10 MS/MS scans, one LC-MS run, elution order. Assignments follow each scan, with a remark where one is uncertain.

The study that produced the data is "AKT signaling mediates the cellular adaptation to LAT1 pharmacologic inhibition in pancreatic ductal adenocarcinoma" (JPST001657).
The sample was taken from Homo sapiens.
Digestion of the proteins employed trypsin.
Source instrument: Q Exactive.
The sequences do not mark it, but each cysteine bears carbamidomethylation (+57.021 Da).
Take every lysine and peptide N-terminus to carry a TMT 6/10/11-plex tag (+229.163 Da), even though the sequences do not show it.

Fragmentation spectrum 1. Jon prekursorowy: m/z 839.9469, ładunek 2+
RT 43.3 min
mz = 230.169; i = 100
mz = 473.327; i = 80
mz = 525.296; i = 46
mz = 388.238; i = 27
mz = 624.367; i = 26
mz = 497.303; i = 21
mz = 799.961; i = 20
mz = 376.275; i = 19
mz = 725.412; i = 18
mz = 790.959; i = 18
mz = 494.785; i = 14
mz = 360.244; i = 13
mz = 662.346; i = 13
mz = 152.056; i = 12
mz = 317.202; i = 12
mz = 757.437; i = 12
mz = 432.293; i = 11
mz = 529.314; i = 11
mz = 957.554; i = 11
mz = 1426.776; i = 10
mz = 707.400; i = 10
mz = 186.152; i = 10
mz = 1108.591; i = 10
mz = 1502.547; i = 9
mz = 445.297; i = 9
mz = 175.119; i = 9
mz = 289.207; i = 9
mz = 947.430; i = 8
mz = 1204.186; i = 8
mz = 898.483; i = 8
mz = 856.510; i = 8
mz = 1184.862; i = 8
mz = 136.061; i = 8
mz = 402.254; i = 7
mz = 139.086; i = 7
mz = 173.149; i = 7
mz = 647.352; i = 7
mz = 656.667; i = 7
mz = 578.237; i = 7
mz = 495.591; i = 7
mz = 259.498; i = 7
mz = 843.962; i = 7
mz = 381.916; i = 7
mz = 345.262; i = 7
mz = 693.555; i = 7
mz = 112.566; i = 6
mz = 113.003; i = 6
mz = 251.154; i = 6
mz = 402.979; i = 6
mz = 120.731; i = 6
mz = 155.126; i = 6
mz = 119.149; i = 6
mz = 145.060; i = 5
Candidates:
- SAHVTVSGGT[Phospho]PK - 80%
- SAHVTVS[Phospho]GGTPK - 20%
Too few site-determining ions to place the modification firmly.
Neutral mass: 1677.879 Da
Assignments (best match): 145.060 [int. SG], 230.169 [cleaved tag], 289.207 [a1], 317.202 [b1], 360.244 [a2], 376.275 [y1], 388.238 [b2], 473.327 [y2], 497.303 [a3], 525.296 [b3], 624.367 [b4], 707.400 [b5-H2O], 725.412 [b5], 757.437 [y6-H3PO4], 790.959 [precursor-H3PO4 2+], 856.510 [y7-H3PO4], 957.554 [y8-H3PO4], 1108.591 [b10-H3PO4]

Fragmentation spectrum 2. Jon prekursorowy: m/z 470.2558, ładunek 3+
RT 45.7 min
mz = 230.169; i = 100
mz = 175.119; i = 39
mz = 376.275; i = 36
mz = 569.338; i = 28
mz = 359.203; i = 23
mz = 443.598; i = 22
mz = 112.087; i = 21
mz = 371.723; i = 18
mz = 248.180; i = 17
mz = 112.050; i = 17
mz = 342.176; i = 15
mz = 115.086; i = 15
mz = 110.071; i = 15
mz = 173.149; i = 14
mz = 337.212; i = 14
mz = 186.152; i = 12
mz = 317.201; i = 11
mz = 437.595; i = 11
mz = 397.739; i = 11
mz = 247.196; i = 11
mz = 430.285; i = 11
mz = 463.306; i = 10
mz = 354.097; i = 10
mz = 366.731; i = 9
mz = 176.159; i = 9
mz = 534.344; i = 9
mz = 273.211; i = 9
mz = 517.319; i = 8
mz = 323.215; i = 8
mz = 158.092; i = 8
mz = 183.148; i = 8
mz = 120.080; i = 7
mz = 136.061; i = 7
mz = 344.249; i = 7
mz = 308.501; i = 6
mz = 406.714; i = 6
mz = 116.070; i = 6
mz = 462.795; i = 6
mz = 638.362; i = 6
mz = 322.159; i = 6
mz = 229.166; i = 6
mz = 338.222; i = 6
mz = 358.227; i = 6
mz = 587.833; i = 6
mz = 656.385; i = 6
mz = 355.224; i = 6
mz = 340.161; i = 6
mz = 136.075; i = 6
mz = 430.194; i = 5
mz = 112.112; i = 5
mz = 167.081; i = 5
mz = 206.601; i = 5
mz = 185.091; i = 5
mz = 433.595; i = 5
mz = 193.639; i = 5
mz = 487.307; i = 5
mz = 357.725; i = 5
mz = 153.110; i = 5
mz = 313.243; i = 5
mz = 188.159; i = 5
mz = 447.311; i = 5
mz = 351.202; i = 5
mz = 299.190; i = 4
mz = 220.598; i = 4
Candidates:
- SLSRS[Phospho]PLPSR - 99%
Modifications: phosphorylation on S5
Theoretical neutral mass: 1407.7438 Da
Backbone bonds with an ion: 7 of 9
Neutral mass: 1407.746 Da
Order not fixed by the main ion series: P6-L7, P8-S9
Assignments: 112.087 [immonium R-NH3], 158.092 [y1-NH3], 175.119 [y1], 230.169 [cleaved tag], 317.201 [b1], 337.212 [b4 2+], 342.176 [y3-NH3], 359.203 [y3], 371.723 [b5-H3PO4 2+], 430.285 [b2], 437.595 [precursor-H3PO4 3+], 517.319 [b3], 569.338 [y5], 638.362 [y6-H3PO4], 656.385 [b4-NH3]

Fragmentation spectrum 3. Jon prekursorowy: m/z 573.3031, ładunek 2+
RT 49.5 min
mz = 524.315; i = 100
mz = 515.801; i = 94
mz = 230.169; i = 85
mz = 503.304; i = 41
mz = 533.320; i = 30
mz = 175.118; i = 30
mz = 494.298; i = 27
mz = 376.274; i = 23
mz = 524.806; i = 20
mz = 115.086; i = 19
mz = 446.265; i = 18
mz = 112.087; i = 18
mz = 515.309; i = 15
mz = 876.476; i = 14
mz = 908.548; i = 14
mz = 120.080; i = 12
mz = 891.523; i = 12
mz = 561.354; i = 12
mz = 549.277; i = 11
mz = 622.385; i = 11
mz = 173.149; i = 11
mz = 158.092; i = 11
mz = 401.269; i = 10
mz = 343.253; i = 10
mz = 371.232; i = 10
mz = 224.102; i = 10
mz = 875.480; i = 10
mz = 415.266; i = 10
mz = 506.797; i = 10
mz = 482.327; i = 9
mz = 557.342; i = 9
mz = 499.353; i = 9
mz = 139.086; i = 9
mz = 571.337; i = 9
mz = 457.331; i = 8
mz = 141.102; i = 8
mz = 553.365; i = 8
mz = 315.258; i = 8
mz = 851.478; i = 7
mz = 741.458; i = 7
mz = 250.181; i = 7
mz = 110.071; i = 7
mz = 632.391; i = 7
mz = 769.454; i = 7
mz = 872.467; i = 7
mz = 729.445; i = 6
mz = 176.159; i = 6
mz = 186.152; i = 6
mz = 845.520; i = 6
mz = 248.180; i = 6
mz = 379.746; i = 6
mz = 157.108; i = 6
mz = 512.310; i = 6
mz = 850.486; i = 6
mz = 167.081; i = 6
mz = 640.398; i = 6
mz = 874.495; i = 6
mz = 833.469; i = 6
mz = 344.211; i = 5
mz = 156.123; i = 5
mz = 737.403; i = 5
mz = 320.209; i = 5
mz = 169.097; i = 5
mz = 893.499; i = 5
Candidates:
- LRASFS[Phospho]R - 65%
- LRAS[Phospho]FSR - 35%
Too few site-determining ions to place the modification firmly.
Neutral mass: 1144.592 Da
Assignments (best match): 112.087 [immonium R-NH3], 120.080 [immonium F], 157.108 [y1-H2O], 158.092 [y1-NH3], 175.118 [y1], 230.169 [cleaved tag], 315.258 [a1], 320.209 [b4-H2O 2+], 343.253 [b1], 482.327 [b2-NH3], 499.353 [b2], 524.315 [precursor-H3PO4 2+], 549.277 [y5-H3PO4], 553.365 [b3-NH3], 640.398 [b4-NH3]

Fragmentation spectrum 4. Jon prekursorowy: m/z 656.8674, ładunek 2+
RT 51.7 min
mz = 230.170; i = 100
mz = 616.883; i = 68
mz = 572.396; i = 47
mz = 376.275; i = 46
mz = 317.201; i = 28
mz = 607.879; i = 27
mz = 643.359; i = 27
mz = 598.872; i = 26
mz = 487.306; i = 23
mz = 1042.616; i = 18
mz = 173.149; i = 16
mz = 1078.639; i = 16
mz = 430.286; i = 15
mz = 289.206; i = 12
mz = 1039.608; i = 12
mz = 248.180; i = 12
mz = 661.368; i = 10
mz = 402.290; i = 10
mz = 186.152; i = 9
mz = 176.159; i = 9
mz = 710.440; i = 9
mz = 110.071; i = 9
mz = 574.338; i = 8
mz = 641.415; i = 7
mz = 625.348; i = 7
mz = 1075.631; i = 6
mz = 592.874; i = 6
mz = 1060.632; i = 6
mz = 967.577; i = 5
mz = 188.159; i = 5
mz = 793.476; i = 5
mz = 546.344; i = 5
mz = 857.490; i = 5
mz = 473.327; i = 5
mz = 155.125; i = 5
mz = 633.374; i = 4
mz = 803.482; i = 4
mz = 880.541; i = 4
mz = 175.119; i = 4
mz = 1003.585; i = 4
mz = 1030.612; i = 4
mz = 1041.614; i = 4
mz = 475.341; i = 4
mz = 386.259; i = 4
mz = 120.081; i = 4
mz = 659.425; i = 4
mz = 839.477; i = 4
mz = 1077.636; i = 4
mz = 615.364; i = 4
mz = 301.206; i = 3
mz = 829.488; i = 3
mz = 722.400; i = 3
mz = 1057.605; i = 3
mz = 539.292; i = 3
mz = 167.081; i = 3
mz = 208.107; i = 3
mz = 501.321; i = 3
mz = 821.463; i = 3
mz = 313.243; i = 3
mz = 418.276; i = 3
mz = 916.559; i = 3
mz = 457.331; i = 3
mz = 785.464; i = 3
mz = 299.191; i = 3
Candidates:
- SLGSS[Phospho]PVK - 98%
Modifications: phosphorylation on S5
Theoretical neutral mass: 1311.7205 Da
Backbone bonds with an ion: 7 of 7
Neutral mass: 1311.720 Da
Order not fixed by the main ion series: none
Assignments: 230.170 [cleaved tag], 289.206 [a1], 317.201 [b1], 376.275 [y1], 402.290 [a2], 430.286 [b2], 457.331 [y2-H2O], 475.341 [y2], 487.306 [b3], 546.344 [a4], 572.396 [y3], 574.338 [b4], 607.879 [precursor-H3PO4 2+], 641.415 [y4-H3PO4], 643.359 [b5-H3PO4], 785.464 [y6-H3PO4], 839.477 [b7-H3PO4]

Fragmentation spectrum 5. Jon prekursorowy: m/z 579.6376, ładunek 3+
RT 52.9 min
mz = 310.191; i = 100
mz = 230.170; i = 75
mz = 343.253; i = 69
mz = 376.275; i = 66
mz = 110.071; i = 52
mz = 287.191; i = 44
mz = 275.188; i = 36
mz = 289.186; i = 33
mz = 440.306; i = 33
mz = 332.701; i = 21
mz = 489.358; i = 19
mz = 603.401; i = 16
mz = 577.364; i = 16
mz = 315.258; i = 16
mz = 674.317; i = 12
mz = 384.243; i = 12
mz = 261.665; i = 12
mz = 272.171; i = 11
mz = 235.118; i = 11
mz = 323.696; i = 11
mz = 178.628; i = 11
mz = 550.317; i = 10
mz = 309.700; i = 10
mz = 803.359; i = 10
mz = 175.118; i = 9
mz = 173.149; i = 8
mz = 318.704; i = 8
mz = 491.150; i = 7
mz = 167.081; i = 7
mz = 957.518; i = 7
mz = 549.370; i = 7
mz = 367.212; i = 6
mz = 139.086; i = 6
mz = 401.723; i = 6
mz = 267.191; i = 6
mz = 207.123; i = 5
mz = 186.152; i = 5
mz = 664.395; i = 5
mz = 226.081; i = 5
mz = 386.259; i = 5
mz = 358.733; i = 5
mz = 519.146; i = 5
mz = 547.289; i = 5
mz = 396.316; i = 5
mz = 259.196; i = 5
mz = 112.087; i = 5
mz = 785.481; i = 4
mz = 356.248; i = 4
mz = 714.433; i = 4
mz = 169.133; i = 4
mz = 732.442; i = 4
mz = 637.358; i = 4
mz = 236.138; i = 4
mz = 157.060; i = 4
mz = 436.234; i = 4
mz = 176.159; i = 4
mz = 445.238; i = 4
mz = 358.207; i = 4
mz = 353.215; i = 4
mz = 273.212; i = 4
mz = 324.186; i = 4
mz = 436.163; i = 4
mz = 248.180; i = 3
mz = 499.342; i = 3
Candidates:
- LPHSS[Phospho]SSENIK - 85%
- LPHSSSS[Phospho]ENIK - 5%
- LPHSSS[Phospho]SENIK - 5%
Too few site-determining ions to place the modification firmly.
Modifications: phosphorylation on S5
Theoretical neutral mass: 1735.8912 Da
Backbone bonds with an ion: 8 of 10
Neutral mass: 1735.891 Da
Order not fixed by the main ion series: S5-S7
Assignments (best match): 110.071 [immonium H], 207.123 [int. PH-CO], 230.170 [cleaved tag], 235.118 [int. PH], 289.186 [b3 2+], 315.258 [a1], 323.696 [b4-H2O 2+], 332.701 [b4 2+], 343.253 [b1], 367.212 [b5-H3PO4 2+], 376.275 [y1], 401.723 [y5-NH3 2+], 440.306 [b2], 489.358 [y2], 549.370 [a3], 577.364 [b3], 603.401 [y3], 664.395 [b4], 714.433 [y4-H2O], 732.442 [y4]

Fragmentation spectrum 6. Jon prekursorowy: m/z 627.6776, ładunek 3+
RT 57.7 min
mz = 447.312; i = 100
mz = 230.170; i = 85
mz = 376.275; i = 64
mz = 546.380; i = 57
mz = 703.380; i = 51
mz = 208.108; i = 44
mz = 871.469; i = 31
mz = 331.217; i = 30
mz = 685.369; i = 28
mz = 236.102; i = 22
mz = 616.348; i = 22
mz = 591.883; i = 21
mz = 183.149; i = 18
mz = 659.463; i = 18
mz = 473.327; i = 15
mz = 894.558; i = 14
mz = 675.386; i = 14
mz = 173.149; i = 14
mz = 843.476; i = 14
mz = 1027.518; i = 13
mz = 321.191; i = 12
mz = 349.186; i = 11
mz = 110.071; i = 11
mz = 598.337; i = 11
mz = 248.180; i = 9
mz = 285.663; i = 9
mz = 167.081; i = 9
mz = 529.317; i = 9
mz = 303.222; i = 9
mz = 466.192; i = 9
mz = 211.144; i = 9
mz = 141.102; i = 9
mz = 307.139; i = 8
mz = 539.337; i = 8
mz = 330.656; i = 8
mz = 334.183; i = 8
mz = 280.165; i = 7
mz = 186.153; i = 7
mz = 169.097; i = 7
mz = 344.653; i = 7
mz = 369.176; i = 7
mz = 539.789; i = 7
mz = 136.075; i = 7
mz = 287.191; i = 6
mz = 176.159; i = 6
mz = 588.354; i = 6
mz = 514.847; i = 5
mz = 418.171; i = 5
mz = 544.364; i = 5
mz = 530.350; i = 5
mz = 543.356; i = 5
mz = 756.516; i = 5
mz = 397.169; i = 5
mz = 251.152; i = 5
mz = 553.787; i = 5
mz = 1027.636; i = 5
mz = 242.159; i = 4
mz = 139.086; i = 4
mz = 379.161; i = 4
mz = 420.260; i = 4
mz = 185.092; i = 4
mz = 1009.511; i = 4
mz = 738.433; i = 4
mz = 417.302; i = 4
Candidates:
- TPTSSPASS[Phospho]PLVAK - 80%
- TPTSSPAS[Phospho]SPLVAK - 20%
Too few site-determining ions to place the modification firmly.
Neutral mass: 1880.011 Da
Assignments (best match): 141.102 [int. PA-CO], 167.081 [int. SP-H2O], 169.097 [int. PA], 183.149 [int. PL-CO], 185.092 [int. SP], 211.144 [int. PL], 230.170 [cleaved tag], 303.222 [a1], 331.217 [b1], 376.275 [y1], 447.312 [y2], 529.317 [b3], 546.380 [y3], 588.354 [a4], 598.337 [b4-H2O], 616.348 [b4], 659.463 [y4], 675.386 [a5], 685.369 [b5-H2O], 703.380 [b5], 756.516 [y5], 843.476 [a7], 871.469 [b7], 1027.518 [b9-H3PO4]

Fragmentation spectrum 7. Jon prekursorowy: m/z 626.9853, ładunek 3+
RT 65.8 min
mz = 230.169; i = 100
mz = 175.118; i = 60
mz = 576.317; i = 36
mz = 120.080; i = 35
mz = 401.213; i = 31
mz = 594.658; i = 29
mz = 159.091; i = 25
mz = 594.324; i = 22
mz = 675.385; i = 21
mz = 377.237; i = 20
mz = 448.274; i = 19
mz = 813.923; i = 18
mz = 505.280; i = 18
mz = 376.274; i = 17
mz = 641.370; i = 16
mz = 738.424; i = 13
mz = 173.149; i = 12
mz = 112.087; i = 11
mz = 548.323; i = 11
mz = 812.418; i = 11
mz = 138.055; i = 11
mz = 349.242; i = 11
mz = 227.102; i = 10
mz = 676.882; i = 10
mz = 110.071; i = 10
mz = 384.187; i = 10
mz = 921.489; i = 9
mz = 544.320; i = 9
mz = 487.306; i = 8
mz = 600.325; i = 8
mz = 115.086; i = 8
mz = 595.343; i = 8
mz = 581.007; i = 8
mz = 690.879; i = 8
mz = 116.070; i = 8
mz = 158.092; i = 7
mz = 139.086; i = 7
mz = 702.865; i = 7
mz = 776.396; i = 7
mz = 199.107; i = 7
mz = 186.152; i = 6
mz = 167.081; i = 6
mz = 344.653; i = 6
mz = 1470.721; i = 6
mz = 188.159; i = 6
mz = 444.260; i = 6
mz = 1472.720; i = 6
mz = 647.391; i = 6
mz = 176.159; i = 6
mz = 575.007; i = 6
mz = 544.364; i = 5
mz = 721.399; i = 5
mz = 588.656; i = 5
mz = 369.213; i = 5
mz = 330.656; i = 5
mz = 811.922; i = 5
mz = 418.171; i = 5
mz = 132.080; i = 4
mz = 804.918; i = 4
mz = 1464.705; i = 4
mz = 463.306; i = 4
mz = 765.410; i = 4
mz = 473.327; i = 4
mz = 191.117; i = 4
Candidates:
- FAFST[Phospho]EKEPER - 50%
- FAFS[Phospho]TEKEPER - 45%
Too few site-determining ions to place the modification firmly.
Neutral mass: 1877.934 Da
Assignments (best match): 112.087 [immonium R-NH3], 120.080 [immonium F], 158.092 [y1-NH3], 175.118 [y1], 230.169 [cleaved tag], 349.242 [a1], 377.237 [b1], 384.187 [y3-NH3], 401.213 [y3], 444.260 [y5 2+], 448.274 [b2], 594.324 [precursor-H3PO4 3+], 594.658 [precursor-H3PO4 3+ iso1], 595.343 [b3], 690.879 [b8-H3PO4 2+], 702.865 [y10-H3PO4 2+], 765.410 [b5-H3PO4]

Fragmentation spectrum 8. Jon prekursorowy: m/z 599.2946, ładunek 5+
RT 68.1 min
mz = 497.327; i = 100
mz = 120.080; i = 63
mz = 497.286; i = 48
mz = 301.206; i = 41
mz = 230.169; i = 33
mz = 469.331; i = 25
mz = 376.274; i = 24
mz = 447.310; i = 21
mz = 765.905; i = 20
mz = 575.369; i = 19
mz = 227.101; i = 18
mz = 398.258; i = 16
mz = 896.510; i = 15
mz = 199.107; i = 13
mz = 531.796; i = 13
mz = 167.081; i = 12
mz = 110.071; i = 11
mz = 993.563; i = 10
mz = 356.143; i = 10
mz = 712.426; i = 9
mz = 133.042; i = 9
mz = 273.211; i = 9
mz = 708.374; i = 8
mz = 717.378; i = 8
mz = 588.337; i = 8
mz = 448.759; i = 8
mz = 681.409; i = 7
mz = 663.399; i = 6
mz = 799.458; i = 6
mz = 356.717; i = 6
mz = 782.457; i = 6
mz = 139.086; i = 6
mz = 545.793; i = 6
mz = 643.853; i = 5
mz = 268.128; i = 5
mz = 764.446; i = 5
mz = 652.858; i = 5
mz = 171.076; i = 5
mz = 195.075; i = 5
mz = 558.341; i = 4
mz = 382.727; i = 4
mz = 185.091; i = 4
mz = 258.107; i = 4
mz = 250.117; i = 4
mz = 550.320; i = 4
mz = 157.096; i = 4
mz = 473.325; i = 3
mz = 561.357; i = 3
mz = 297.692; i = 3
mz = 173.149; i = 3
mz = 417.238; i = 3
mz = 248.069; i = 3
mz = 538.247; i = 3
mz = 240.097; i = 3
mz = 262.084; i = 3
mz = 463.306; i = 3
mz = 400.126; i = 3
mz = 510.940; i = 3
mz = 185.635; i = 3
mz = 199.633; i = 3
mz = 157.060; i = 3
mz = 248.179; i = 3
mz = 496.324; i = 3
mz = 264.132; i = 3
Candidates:
- APVPSTCSSTFPEELS[Phospho]PPSHQAK - 99%
Modifications: phosphorylation on S16
Theoretical neutral mass: 2991.4455 Da
Backbone bonds with an ion: 12 of 22
Neutral mass: 2991.437 Da
Order not fixed by the main ion series: P4-S5, C7-S16
Assignments: 110.071 [immonium H], 120.080 [immonium F], 133.042 [immonium C(cam)], 157.096 [int. PS-CO], 167.081 [int. PS-H2O], 185.091 [int. PS], 199.107 [int. PE-CO], 227.101 [int. PE], 230.169 [cleaved tag], 248.069 [int. CS], 262.084 [int. TC], 273.211 [a1], 301.206 [b1], 356.143 [int. PEE], 356.717 [y4 2+], 376.274 [y1], 398.258 [b2], 447.310 [y2], 448.759 [y6 2+], 469.331 [a3], 497.286 [y7 2+], 497.327 [b3], 531.796 [y8-H3PO4 2+], 558.341 [y3-NH3], 575.369 [y3], 588.337 [y9-H3PO4 2+], 652.858 [y10-H3PO4 2+], 663.399 [b5-H2O], 681.409 [b5], 712.426 [y4], 717.378 [y11-H3PO4 2+], 764.446 [b6-H2O], 765.905 [y12-H3PO4 2+], 782.457 [b6], 799.458 [y5], 896.510 [y6], 993.563 [y7]

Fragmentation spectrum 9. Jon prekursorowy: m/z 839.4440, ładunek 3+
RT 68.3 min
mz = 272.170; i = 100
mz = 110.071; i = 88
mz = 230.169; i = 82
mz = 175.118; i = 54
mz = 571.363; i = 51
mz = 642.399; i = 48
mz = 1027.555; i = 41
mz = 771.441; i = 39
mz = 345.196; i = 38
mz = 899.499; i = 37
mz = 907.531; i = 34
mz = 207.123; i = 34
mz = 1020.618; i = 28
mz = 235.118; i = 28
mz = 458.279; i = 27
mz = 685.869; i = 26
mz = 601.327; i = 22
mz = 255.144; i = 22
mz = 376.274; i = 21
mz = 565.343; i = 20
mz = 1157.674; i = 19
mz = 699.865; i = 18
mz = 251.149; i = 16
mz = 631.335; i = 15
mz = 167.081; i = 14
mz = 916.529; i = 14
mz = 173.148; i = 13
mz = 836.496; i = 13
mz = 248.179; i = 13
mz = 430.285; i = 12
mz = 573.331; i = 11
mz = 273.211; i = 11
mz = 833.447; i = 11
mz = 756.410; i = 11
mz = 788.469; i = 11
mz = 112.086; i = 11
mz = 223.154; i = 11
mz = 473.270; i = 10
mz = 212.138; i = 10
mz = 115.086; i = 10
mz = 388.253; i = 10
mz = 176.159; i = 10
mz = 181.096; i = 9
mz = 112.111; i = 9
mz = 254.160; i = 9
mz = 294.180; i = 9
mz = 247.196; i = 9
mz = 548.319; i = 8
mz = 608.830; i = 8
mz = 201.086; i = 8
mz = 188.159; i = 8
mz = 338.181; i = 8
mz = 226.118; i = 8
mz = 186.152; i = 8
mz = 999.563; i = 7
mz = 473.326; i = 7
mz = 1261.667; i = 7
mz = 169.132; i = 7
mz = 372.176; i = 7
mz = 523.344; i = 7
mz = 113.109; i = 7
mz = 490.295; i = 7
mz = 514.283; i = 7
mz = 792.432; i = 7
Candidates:
- DLLAEQQPHHLATAVPLT[Phospho]PR - 98%
Modifications: phosphorylation on T18
Theoretical neutral mass: 2515.3151 Da
Backbone bonds with an ion: 12 of 19
Neutral mass: 2515.310 Da
Order not fixed by the main ion series: P8-H9, A12-T18
Assignments: 110.071 [immonium H], 112.086 [immonium R-NH3], 175.118 [y1], 201.086 [int. AE], 207.123 [int. PH-CO], 223.154 [int. HL-CO], 226.118 [int. QP], 230.169 [cleaved tag], 235.118 [int. PH], 251.149 [int. HL], 254.160 [y2-H2O], 255.144 [y2-NH3], 272.170 [y2], 345.196 [b1], 372.176 [int. PHH], 430.285 [a2], 458.279 [b2], 565.343 [y5-H3PO4], 571.363 [b3], 631.335 [b9 2+], 642.399 [b4], 699.865 [b10 2+], 756.410 [b11 2+], 771.441 [b5], 836.496 [y8-H3PO4], 899.499 [b6], 907.531 [y9-H3PO4], 999.563 [a7], 1020.618 [y10-H3PO4], 1027.555 [b7], 1157.674 [y11-H3PO4], 1261.667 [b9]

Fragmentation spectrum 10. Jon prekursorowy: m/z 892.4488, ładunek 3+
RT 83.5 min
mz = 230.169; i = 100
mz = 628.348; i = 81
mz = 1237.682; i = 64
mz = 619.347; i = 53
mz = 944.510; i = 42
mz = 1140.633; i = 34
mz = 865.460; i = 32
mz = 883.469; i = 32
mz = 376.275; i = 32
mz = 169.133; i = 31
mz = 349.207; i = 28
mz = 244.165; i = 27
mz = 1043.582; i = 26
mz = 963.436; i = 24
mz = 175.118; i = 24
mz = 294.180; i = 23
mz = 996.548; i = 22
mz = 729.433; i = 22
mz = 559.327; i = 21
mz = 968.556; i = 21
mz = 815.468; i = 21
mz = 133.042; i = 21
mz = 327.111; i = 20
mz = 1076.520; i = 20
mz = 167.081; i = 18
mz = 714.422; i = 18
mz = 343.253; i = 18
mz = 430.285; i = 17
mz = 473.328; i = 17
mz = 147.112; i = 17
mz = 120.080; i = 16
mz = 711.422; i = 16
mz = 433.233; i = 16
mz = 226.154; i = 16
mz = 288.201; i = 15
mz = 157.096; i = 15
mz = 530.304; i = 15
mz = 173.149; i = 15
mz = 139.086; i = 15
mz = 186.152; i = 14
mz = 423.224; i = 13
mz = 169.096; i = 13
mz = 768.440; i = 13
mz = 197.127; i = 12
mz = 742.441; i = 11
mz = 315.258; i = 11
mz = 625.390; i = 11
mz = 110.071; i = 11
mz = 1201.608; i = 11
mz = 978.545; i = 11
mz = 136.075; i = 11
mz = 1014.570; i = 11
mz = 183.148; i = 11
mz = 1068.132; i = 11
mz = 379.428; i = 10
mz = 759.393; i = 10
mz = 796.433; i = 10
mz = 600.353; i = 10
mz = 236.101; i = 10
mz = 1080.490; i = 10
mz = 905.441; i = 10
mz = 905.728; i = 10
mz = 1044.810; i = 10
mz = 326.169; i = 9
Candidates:
- LSES[Phospho]PASLPSCPPVETALINQR - 99%
Modifications: phosphorylation on S4
Theoretical neutral mass: 2674.3240 Da
Backbone bonds with an ion: 11 of 21
Neutral mass: 2674.325 Da
Order not fixed by the main ion series: S4-C11, A17-L18, I19-Q21
Assignments: 133.042 [immonium C(cam)], 169.096 [int. PA], 169.133 [int. PV-CO], 175.118 [y1], 197.127 [int. PV], 230.169 [cleaved tag], 294.180 [int. PPV], 315.258 [a1], 326.169 [int. PVE], 343.253 [b1], 423.224 [int. PPVE], 430.285 [b2], 530.304 [y4], 559.327 [b3], 619.347 [y11 2+], 628.348 [b4-H3PO4], 714.422 [y6], 796.433 [b6-H3PO4], 815.468 [y7], 883.469 [b7-H3PO4], 944.510 [y8], 963.436 [b7-H2O], 996.548 [b8-H3PO4], 1043.582 [y9], 1076.520 [b8-H2O], 1140.633 [y10], 1237.682 [y11]